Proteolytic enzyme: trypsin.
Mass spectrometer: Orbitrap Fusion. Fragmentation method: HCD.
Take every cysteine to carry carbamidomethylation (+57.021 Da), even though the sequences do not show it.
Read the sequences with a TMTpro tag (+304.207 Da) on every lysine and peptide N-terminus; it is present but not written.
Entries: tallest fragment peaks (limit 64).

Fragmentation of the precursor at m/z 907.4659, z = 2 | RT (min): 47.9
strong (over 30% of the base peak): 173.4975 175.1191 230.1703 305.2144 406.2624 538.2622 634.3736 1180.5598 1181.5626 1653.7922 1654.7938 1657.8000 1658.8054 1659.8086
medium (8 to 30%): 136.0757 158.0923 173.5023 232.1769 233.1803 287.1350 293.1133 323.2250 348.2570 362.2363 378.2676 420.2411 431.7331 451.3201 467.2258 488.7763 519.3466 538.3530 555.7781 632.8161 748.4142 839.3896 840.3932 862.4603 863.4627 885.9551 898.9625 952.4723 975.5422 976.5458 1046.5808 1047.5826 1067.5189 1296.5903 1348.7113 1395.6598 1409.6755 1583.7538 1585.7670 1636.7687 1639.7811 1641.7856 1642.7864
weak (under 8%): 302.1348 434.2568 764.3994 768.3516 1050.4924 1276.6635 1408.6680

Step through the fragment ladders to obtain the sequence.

The neutral mass of the precursor (m/z 907.4659, 2+) is 1812.917 Da.

y fragments, read from the C-terminus, starting with one water and one proton (19.018):
y1 175.1191: +156.1013 = R
y3 467.2258: +292.1067 = a gap that could be E + Y
y4 538.2622: +71.0364 = A
y6 768.3516: +230.0894 = a gap that could be E + T, or M + V
y7 839.3896: +71.0380 = A
y8 952.4723: +113.0827 = L/I
y10 1180.5598: +228.0875 = a gap that could be M + P, or N + N
y12 1408.6680: +228.1082 = a gap that could be D + L/I, or E + V, or M + P
The gap from the last y ion to the whole peptide (MH+) is 405.26, which corresponds to T with the terminal +304.21

b series, read from the N-terminus, beginning at a proton (1.007):
b1 406.2624: +405.2551 = T with the terminal +304.21
b2 519.3466: +113.0842 = L/I
b3 634.3736: +115.0270 = D
b4 748.4142: +114.0406 = N
b5 862.4603: +114.0461 = N
b6 975.5422: +113.0819 = L/I
b7 1046.5808: +71.0386 = A
b9 1276.6635: +230.0827 = a gap that could be E + T

What the steps support is TLDNNLA{230.0827}A{292.1067}R; they leave the rest open. I and L are not distinguished.

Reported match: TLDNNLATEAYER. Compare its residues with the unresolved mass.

TE accounts for the 230.0827 gap (calc. 230.090).
YE accounts for the 292.1067 gap (calc. 292.106).
The peptide's calculated mass is 1812.918 Da.

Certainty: near certain
Fragment annotation:
175.1191 y1
467.2258 y3
538.2622 y4
768.3516 y6
839.3896 y7
952.4723 y8
1180.5598 y10
1408.6680 y12
406.2624 b1
519.3466 b2
634.3736 b3
748.4142 b4
862.4603 b5
975.5422 b6
1046.5808 b7
1276.6635 b9
158.0923 y1-NH3
287.1350 y2-NH3
378.2676 a1
302.1348 int ATE
136.0757 imm Y
305.2144 intact tag
863.4627 b5+i
976.5458 b6+i
1047.5826 b7+i